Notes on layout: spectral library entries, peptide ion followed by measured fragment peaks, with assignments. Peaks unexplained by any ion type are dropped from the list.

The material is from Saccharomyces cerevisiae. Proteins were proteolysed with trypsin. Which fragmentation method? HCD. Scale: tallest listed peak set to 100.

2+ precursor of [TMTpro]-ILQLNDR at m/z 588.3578
175.119	100	y1
305.215	32	intact tag
387.163	14	y3-17
390.304	35	a1
418.299	82	b1
517.273	10	y4
531.383	56	b2
645.331	13	y5
659.442	41	b3
758.416	35	y6
772.526	10	b4
1001.593	22	b6
ID confidence: 0.99